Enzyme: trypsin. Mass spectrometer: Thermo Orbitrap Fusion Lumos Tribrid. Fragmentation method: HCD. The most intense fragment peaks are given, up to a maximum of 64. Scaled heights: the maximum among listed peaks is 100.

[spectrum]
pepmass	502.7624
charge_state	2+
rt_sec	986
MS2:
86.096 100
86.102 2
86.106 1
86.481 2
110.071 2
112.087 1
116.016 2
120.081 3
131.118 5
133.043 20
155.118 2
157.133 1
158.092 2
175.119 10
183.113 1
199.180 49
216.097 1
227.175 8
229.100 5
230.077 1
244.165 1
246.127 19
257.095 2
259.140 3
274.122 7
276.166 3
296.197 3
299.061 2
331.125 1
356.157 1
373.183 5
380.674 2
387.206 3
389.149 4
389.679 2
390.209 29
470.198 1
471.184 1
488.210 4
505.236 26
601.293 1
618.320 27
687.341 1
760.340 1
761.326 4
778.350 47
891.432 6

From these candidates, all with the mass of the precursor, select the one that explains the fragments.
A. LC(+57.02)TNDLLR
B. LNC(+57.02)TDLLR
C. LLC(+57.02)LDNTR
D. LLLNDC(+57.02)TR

C: LLC(+57.02)LDNTR.

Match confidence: 0.99
Peaks accounted for:
ion	m/z
imm L/I	86.096
a2	199.180
y6	778.350
y3	390.209
y5	618.320
y4	505.236
imm C(cam)	133.043
internal LC(+57.02)-CO	246.127
y1	175.119
b2	227.175
internal LC(+57.02)	274.122
y7	891.432
y3-NH3	373.183
internal C(+57.02)LD	389.149
y6-NH3	761.326
y4-NH3	488.210
y2	276.166
b3	387.206
y2-NH3	259.140
y6-H2O++	380.674
y1-NH3	158.092
y6++	389.679
y5-NH3	601.293
internal DNT	331.125
y6-H2O	760.340
internal NT	216.097
imm R-NH3	112.087
internal DN	230.077